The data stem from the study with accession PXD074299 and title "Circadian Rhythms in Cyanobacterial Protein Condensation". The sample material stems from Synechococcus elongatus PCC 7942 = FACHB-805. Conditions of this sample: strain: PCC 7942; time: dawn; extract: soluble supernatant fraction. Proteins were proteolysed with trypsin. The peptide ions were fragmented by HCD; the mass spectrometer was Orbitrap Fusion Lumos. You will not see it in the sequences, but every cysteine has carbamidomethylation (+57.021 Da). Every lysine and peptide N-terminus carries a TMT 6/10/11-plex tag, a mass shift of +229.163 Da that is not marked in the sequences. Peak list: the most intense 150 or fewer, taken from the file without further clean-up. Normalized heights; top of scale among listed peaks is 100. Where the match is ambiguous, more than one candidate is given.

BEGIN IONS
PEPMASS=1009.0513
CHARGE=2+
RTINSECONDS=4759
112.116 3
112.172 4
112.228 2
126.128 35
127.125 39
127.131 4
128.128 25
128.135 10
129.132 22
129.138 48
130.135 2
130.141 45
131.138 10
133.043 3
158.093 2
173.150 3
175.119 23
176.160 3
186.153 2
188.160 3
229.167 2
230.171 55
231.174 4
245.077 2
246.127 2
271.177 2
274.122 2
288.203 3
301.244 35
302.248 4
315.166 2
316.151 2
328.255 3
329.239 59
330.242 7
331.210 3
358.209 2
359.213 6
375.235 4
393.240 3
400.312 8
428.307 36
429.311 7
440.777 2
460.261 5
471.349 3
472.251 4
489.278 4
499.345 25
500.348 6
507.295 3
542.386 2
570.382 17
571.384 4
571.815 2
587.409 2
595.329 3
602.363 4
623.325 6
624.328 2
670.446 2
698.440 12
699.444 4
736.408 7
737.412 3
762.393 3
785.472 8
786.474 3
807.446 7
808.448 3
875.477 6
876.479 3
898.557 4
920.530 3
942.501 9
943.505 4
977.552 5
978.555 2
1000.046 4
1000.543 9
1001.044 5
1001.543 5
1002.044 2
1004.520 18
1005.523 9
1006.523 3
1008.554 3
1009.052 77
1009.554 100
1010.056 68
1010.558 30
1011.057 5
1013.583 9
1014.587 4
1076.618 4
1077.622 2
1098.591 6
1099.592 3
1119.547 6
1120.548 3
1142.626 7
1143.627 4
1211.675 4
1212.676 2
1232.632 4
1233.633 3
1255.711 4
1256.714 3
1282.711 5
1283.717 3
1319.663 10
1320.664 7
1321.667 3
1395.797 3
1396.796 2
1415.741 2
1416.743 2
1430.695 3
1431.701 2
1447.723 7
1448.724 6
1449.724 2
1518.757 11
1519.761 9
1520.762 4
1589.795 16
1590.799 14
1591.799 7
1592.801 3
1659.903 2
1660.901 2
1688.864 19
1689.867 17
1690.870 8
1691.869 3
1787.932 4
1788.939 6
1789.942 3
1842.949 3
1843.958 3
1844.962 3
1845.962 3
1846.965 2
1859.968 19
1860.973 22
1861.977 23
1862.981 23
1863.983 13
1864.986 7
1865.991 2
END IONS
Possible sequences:
1. VVAAQSLDELCINSIR [0.99]
Calculated mass: 2016.0877 Da
Error: +0.2 ppm
Bonds covered: 15 of 15
Species: Synechococcus elongatus
Precursor neutral mass: 2016.088 Da
Order taken from the database: none
Peak assignments: 175.119 y1 +R | 288.203 y2 +I | 375.235 y3 +S | 489.278 y4 +N | 602.363 y5 +I | 762.393 y6 +C | 875.477 y7 +L | 1004.520 y8 +E | 1119.547 y9 +D | 1232.632 y10 +L | 1319.663 y11 +S | 1447.723 y12 +Q | 1518.757 y13 +A | 1589.795 y14 +A | 1688.864 y15 +V | 329.239 b1 +V | 428.307 b2 +V | 499.345 b3 +A | 570.382 b4 +A | 698.440 b5 +Q | 785.472 b6 +S | 898.557 b7 +L | 1013.583 b8 +D | 1142.626 b9 +E | 1255.711 b10 +L | 1415.741 b11 +C | 158.093 y1-NH3 | 271.177 y2-NH3 | 358.209 y3-NH3 | 472.251 y4-NH3 | 1430.695 y12-NH3 | 301.244 a1 | 400.312 a2 | 471.349 a3 | 542.386 a4 | 670.446 a5 | 1000.046 p-H2O^2+ | 1000.543 p-NH3^2+ | 1009.052 p^2+ | 245.077 internal DE | 246.127 internal LC-CO | 274.122 internal LC | 315.166 internal INS | 316.151 internal SLD | 133.043 Imm-C(cam) | 230.171 tag ion | 126.128 tag reporter | 127.125 tag reporter | 127.131 tag reporter | 128.128 tag reporter | 128.135 tag reporter | 129.132 tag reporter | 129.138 tag reporter | 130.135 tag reporter | 130.141 tag reporter | 131.138 tag reporter | 231.174 tag ion 13C | 302.248 a1 13C | 330.242 b1 13C | 429.311 b2 13C | 500.348 b3 13C | 571.384 b4 13C | 699.444 b5 13C | 786.474 b6 13C | 876.479 y7 13C | 1001.044 p-NH3^2+ 13C | 1001.543 p-NH3^2+ 13C2 | 1002.044 p-NH3^2+ 13C3 | 1005.523 y8 13C | 1006.523 y8 13C2 | 1009.554 p^2+ 13C | 1010.056 p^2+ 13C2 | 1010.558 p^2+ 13C3 | 1014.587 b8 13C | 1120.548 y9 13C | 1143.627 b9 13C | 1233.633 y10 13C | 1256.714 b10 13C | 1320.664 y11 13C | 1321.667 y11 13C2 | 1416.743 b11 13C | 1431.701 y12-NH3 13C | 1448.724 y12 13C | 1449.724 y12 13C2 | 1519.761 y13 13C | 1520.762 y13 13C2 | 1590.799 y14 13C | 1591.799 y14 13C2 | 1592.801 y14 13C3 | 1689.867 y15 13C | 1690.870 y15 13C2 | 1691.869 y15 13C3
Looks chimeric with: ETYLALGVPGASVAEGVR [z=2] - 331.210 y3 | 460.261 b2 | 623.325 b3 | 736.408 b4 | 807.446 b5 | 920.530 b6 | 942.501 y10 | 977.552 b7 | 1076.618 b8 | 1098.591 y12 | 1211.675 y13 | 1282.711 y14 | 1395.797 y15 | 1659.903 y17